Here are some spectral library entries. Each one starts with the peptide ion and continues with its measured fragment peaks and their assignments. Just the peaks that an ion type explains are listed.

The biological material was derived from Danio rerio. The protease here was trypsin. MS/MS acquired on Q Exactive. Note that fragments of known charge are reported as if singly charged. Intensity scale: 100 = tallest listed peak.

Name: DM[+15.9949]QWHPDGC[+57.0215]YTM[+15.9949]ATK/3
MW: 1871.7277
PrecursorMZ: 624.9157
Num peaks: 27
101.071 13 immonium Q
110.072 43 immonium H
129.102 25 y_1-H2O
130.086 17 y_1-NH3
136.076 31 immonium Y
147.113 29 y_1
199.071 32 b_2-CH4SO
213.086 11 internal PD
248.161 14 y_2
263.069 30 b_2
319.197 11 y_3
324.145 40 internal WH
327.130 8 b_3-CH4SO
391.125 11 b_3
452.203 20 internal QWH
503.277 9 y_5-CH4SO
567.280 22 y_5
666.341 8 y_6-CH4SO
730.344 14 y_6
883.398 10 y_8-CH4SO
947.393 12 y_8
1062.415 14 y_9
1095.475 53 y_10-CH4SO
1159.472 100 y_10
1296.530 23 y_11
1482.602 8 y_12
1593.648 44 y_13-NH3
Estimated confidence: 99%

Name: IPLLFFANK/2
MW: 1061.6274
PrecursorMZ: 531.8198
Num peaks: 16
120.081 100 immonium F
129.102 59 y_1-H2O
130.086 27 y_1-NH3
147.113 49 y_1
183.149 93 a_2
199.180 10 internal LL-CO
211.144 82 b_2
227.175 10 internal LL
261.156 25 y_2
324.228 28 b_3
332.193 15 y_3
479.262 30 y_4
626.329 48 y_5
739.413 82 y_6
852.496 52 y_7
949.549 88 y_8
Estimated confidence: 99%

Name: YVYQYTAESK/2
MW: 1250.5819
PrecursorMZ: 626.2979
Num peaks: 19
101.071 3 immonium Q
129.102 8 y_1-H2O
130.086 3 y_1-NH3
136.076 100 immonium Y
147.112 6 y_1
234.145 15 y_2
235.144 75 a_2
263.139 21 b_2
292.129 17 internal YQ
345.177 4 y_3-H2O
363.186 3 y_3
434.224 7 y_4
535.272 12 y_5
680.320 2 y_6-H2O
698.335 26 y_6
809.372 5 y_7-NH3
826.391 9 y_7
989.456 37 y_8
1088.520 3 y_9
Estimated confidence: 99%